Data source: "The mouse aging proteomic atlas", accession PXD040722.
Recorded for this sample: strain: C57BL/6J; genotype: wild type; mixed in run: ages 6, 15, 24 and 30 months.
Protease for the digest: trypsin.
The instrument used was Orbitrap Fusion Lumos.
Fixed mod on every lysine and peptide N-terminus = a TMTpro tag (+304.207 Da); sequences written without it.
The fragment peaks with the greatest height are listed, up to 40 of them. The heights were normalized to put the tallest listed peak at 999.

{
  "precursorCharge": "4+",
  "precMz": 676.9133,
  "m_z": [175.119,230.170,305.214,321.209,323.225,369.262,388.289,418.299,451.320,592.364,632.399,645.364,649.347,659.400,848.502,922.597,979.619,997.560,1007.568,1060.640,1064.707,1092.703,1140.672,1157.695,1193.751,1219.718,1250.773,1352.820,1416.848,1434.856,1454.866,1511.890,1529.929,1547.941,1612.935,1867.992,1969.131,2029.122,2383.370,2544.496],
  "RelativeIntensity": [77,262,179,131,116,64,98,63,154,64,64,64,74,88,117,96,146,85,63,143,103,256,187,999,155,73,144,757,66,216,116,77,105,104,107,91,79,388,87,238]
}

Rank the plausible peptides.
KGQGLTGPSLPPGTPTRK (confidence 99%)

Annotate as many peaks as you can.
- tag ion, 305.21
- b1++, 369.26
- y1, 451.32
- b3, 922.60
- b4, 979.62
- y7, 1060.64
- a5, 1064.71
- b5, 1092.70
- y8-NH3, 1140.67
- y8, 1157.70
- b6, 1193.75
- b7, 1250.77
- p++, 1352.82
- b9-H2O, 1416.85
- b9, 1434.86
- y11, 1454.87
- y12, 1511.89
- b10-H2O, 1529.93
- b10, 1547.94
- y13, 1612.94

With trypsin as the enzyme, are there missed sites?
Missed cleavage count: 2; located after K1 and R17.

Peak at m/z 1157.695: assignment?
Ion: y8. m/z: 1157.695. Corresponds to the last 8 residues (PPGTPTRK), charge 1+.

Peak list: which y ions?
y1, y7, y8, y11, y12 and y13.

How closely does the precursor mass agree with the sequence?
Since the calculated m/z is 676.9127, the error works out to +0.9 ppm.